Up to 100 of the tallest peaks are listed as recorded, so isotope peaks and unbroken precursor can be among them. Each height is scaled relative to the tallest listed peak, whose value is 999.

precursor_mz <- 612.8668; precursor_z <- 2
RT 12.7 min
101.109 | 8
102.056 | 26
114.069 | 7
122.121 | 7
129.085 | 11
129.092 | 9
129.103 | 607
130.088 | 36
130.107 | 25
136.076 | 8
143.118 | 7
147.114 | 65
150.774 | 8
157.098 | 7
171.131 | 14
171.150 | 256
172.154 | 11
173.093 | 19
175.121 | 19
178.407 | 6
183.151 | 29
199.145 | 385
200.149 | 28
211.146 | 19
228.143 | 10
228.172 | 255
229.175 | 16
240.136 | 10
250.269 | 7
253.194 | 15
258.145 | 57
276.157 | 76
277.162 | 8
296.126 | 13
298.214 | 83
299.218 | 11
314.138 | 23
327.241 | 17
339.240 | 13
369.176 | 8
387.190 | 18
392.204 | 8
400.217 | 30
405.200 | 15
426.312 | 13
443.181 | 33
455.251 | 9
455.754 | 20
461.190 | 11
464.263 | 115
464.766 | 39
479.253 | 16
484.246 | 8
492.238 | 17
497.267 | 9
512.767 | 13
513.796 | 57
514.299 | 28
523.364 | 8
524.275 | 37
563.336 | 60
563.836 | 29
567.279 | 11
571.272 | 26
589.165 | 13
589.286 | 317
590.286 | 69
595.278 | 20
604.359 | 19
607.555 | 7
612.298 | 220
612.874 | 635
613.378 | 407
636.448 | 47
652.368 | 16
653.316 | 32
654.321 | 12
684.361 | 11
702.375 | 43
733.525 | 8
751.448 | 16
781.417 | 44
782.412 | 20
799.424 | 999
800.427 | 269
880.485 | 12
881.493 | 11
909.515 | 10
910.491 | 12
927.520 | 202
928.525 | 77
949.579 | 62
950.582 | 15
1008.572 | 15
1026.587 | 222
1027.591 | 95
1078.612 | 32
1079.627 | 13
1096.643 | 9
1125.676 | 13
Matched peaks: {"147.11": "y1", "276.16": "y2", "405.20": "y3", "492.24": "y4", "589.29": "y5", "702.38": "y6", "799.42": "y7", "400.22": "y7 2+", "927.52": "y8", "464.26": "y8 2+", "1026.59": "y9", "513.80": "y9 2+", "563.34": "y10 2+", "199.15": "b2", "298.21": "b3", "426.31": "b4", "523.36": "b5", "636.45": "b6", "949.58": "b9", "1078.61": "b10", "129.10": "y1-H2O", "130.09": "y1-NH3", "258.15": "y2-H2O", "387.19": "y3-H2O", "571.27": "y5-H2O", "684.36": "y6-H2O", "781.42": "y7-H2O", "909.52": "y8-H2O", "910.49": "y8-NH3", "455.75": "y8-NH3 2+", "1008.57": "y9-H2O", "171.15": "a2", "604.36": "prec-NH3 2+", "183.15": "int. PL-CO", "211.15": "int. PL", "228.17": "int. VK", "296.13": "int. PSE-H2O", "314.14": "int. PSE", "327.24": "int. VVK", "339.24": "int. KPL", "443.18": "int. PSEE", "524.28": "int. PLPSE", "653.32": "int. PLPSEE", "101.11": "immonium K", "102.06": "immonium E", "130.11": "y1-H2O M+1", "172.15": "a2 M+1", "200.15": "b2 M+1", "229.18": "int. VK M+1", "277.16": "y2 M+1", "299.22": "b3 M+1", "464.77": "y8 2+ M+1", "514.30": "y9 2+ M+1", "563.84": "y10 2+ M+1", "590.29": "y5 M+1", "654.32": "int. PLPSEE M+1", "800.43": "y7 M+1", "928.53": "y8 M+1", "950.58": "b9 M+1", "1027.59": "y9 M+1"}
Candidates:
- VVVKPLPSEEK 99%
Elemental formula: C56H97N13O17; Intensity explained: 76%; From protein: Co-chaperonin GroES (groES, A0A1M6E6F8); Location: 10-20

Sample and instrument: Organism of origin: Desulfofundulus sp. TPOSR. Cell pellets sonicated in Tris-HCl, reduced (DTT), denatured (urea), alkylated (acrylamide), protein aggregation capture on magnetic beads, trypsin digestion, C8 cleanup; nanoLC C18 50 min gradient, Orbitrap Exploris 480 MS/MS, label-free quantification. The proteins had been digested by trypsin. These are HCD spectra acquired on Orbitrap Exploris 480.